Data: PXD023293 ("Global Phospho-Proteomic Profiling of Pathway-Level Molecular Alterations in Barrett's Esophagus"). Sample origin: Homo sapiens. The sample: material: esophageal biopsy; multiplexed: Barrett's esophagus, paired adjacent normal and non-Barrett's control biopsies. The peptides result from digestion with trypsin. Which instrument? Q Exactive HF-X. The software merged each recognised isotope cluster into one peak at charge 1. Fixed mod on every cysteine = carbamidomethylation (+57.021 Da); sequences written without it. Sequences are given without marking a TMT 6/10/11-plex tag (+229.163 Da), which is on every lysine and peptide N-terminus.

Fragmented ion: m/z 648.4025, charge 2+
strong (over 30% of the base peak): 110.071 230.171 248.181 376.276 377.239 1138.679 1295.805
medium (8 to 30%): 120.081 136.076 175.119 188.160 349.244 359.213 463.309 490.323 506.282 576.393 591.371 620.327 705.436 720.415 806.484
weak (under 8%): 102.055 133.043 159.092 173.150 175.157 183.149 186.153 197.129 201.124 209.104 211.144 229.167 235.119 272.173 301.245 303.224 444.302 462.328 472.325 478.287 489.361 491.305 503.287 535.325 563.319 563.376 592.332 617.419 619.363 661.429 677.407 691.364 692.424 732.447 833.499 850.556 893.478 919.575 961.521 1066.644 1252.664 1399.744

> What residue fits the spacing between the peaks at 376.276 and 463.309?
They sit 87.033 apart, and that matches serine (S) (residue mass 87.032).

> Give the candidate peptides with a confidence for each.
FLTEISK
Conf.: high

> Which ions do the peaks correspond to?
- y1+, 376.276
- y2+, 463.309
- y3+, 576.393
- y4+, 705.436
- y5+, 806.484
- y6+, 919.575
- b1+, 377.239
- b2+, 490.323
- b3+, 591.371
- b4+, 720.415
- b5+, 833.499
- a1+, 349.244
- a2+, 462.328
- a3+, 563.376
- a4+, 692.424
- parent+, 1295.805
- immonium E, 102.055
- immonium F, 120.081
- cleaved tag, 230.171

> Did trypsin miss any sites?
Missed sites: 0.